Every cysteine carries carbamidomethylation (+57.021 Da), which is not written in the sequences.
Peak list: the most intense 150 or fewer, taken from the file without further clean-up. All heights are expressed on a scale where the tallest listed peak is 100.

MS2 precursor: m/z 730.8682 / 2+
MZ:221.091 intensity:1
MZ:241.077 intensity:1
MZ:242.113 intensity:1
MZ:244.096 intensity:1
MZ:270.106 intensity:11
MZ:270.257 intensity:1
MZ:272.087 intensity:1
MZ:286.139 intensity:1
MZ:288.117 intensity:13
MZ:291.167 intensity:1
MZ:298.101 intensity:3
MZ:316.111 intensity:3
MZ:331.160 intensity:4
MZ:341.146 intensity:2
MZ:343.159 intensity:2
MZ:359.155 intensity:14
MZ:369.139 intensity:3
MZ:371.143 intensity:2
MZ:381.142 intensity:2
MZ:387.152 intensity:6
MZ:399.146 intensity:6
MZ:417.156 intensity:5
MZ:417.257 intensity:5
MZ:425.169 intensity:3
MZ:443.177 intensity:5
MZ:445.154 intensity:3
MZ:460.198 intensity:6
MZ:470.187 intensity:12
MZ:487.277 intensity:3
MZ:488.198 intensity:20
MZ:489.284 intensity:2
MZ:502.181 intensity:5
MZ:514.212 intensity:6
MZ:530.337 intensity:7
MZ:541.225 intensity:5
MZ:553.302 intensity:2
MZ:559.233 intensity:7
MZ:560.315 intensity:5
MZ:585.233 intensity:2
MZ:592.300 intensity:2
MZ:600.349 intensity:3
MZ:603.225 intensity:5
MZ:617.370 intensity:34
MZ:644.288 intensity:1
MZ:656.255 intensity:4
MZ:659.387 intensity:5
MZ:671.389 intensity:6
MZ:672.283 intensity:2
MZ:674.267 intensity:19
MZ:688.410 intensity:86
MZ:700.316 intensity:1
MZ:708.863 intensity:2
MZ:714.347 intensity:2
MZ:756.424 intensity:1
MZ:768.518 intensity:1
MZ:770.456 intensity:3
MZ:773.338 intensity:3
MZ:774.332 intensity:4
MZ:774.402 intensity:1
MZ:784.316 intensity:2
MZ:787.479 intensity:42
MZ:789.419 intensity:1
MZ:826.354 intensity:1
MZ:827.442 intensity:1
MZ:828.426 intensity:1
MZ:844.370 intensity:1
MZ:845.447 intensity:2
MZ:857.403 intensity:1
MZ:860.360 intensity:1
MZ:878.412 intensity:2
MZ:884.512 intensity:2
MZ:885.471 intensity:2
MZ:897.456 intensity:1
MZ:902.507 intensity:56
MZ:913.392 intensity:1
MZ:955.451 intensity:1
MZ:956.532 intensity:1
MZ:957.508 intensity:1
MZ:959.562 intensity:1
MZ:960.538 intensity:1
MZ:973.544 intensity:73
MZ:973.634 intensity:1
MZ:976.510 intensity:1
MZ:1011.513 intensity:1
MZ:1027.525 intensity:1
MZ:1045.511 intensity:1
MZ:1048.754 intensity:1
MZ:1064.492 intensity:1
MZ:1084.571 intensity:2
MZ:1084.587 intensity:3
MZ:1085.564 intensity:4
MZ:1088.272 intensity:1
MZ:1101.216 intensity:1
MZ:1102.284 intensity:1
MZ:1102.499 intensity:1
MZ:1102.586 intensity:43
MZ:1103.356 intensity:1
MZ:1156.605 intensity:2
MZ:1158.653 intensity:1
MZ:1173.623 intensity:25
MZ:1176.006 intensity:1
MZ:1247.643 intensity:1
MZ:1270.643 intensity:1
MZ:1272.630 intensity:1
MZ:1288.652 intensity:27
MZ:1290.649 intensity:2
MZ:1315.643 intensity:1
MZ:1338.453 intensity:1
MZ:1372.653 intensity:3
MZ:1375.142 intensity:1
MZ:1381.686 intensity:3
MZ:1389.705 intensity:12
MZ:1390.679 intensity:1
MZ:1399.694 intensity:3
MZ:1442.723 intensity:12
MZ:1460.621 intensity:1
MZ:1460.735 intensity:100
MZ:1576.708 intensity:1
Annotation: [(270.106, "b3-H2O"), (288.117, "b3"), (341.146, "b4-H2O"), (359.155, "b4"), (470.187, "b5-H2O"), (487.277, "y8++"), (488.198, "b5"), (600.349, "y5-NH3"), (617.370, "y5"), (826.354, "b8-H2O"), (844.370, "b8"), (956.532, "y8-NH3"), (973.544, "y8"), (1084.571, "y9-H2O"), (1085.564, "y9-NH3"), (1102.586, "y9"), (1156.605, "y10-NH3"), (1173.623, "y10"), (1372.653, "y12-NH3"), (1389.705, "y12"), (1460.735, "precursor")]
Possible peptides:
* ASEAEVEQLLSER - 45%
Neutral mass: 1459.722 Da

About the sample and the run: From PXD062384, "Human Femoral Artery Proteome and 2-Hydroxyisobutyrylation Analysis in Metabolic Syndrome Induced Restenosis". Organism(s): Homo sapiens. The study examines how metabolic syndrome relates to restenosis after stenting in peripheral arterial disease, profiling the proteome and lysine 2-hydroxyisobutyrylation (Khib) in human femoral artery tissue. Whole-proteome and Khib-modified peptide analyses were performed on restenotic vessels from patients with and without metabolic syndrome. The protein sample was treated with trypsin for digestion. Acquired on timsTOF Pro. These are deconvoluted peaks, so an ion of higher charge, the precursor included, can appear at its 1+ m/z.